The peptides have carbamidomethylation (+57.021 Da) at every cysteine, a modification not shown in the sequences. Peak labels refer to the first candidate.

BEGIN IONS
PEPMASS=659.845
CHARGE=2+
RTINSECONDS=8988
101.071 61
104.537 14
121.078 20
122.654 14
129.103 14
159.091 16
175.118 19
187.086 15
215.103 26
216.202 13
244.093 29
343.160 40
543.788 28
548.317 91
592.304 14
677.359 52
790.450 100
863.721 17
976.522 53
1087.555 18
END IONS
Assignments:
* 175.118 = y1 +R
* 548.317 = y4 +PYL
* 677.359 = y5 +E
* 790.450 = y6 +L
* 976.522 = y7 +W
* 215.103 = b2 +VD
* 343.160 = b3 +Q
* 1087.555 = y8-NH3
* 543.788 = y8-H2O 2+
* 244.093 = internal DQ
* 101.071 = Imm-Q
* 159.091 = Imm-W
Assignment: VDQWLEPYLR
Confidence in the match: 0.99
PTMs: none
Molecular formula: C62H91N15O17
Intensity explained: 82%
Neutral mass: 1317.675 Da
Residues the ladder does not order: V1-D2, P7-L9

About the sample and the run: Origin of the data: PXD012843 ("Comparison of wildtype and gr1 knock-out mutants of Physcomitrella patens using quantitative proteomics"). Organism of origin: Physcomitrium patens. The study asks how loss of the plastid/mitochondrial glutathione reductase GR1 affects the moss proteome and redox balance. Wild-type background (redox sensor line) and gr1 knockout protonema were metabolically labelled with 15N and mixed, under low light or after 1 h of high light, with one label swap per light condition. Experimental condition: material: protonema; treatment: high light; time: 1 h; mixed genotypes: wild type background (plastid roGFP2 sensor line) and gr1 knockout. Protein cleavage by trypsin. MS2 spectra: HCD, acquired on Q Exactive.